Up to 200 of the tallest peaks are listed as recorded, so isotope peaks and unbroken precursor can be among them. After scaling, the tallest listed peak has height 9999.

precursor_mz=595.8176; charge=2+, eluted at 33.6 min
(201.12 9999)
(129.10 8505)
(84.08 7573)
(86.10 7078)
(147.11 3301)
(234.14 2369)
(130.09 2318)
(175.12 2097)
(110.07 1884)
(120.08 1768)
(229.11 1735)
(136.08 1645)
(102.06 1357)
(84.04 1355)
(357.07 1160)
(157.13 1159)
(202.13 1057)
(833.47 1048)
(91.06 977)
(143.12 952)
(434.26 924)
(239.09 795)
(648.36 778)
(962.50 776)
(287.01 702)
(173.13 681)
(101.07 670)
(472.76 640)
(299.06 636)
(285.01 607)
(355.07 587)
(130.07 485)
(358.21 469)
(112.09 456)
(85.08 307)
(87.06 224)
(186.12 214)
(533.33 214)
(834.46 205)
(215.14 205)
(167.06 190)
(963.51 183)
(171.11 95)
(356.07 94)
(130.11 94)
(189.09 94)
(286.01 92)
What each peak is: 147.11 y1, 234.14 y2, 434.26 y4, 533.33 y5, 648.36 y6, 833.47 y8, 962.50 y9, 229.11 b2, 129.10 y1-H2O, 130.09 y1-NH3, 472.76 y9-H2O^2, 201.12 a2, 186.12 int. GK, 84.04 immonium E-H2O, 84.08 immonium K-NH3, 86.10 immonium L/I, 102.06 immonium E, 85.08 immonium K-NH3 iso1, 130.11 y1-H2O iso1, 202.13 a2 iso1, 963.51 y9 iso1
Top candidate: DIEGKDVSLSK (99%)
Modified residues: none | Elemental formula: C50H87N13O20 | Calculated monoisotopic mass: 1189.6190 Da | Bond coverage: 7 of 10 | Order not fixed by the main ion series: D1-I2, G4-K5, S8-L9

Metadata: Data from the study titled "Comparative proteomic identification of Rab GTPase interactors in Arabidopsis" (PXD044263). Taxon: Arabidopsis thaliana. Liquid-grown seedling roots treated with NAA; DTSSP crosslinking, microsome solubilisation in CHAPS, anti-GFP magnetic bead co-IP; short SDS-PAGE, in-gel trypsin digestion; C18 nanoLC 60 min gradient, Q Exactive HF, top-12 HCD. The sample: strain: Col-0; material: roots; treatment: naphthyl acetic acid; dose: 5 µM; time: 3 days after treatment (17 days growth); medium: 0.3x Murashige and Skoog, 1% sucrose, liquid; extract: anti-GFP co-immunoprecipitation of crosslinked microsomes. Peptides were generated by digestion with trypsin.